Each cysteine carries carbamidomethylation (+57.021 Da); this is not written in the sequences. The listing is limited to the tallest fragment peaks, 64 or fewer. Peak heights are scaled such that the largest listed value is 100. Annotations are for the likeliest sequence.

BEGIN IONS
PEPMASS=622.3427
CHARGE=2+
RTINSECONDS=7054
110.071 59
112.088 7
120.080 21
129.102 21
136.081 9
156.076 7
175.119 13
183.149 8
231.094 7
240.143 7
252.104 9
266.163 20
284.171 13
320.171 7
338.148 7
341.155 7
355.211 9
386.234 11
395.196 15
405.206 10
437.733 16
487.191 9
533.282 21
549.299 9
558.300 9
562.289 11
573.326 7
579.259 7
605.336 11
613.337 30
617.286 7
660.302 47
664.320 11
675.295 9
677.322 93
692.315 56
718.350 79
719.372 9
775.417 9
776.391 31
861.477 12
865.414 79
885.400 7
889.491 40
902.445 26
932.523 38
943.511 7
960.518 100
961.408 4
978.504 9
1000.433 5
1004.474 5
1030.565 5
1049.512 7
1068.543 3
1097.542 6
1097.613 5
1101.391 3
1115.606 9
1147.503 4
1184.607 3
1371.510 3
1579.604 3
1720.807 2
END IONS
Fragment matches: {"y2": 284.171, "y3": 355.211, "b2": 320.171, "b4": 562.289, "b5": 677.322, "b6": 776.391, "b7": 889.491, "b8": 960.518, "b9^2": 549.299, "y1-H2O": 129.102, "y2-H2O": 266.163, "b5-NH3": 660.302, "a7": 861.477, "a8": 932.523, "precursor-H2O^2": 613.337, "imm. H": 110.071, "imm. R-NH3": 112.088}
Matches:
1) RYLEDVLAHK 75%
2) RYLEDVIAHK 25%
I/L variants: identical fragment masses.

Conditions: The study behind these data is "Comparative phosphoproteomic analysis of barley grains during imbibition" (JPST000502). Recorded for this sample: organism: Hordeum vulgare; strain: Golden Promise; material: embryo; extract: phosphopeptide enrichment (HAMMOC, titania). The proteins had been digested by trypsin. The mass spectrometer was TripleTOF 5600.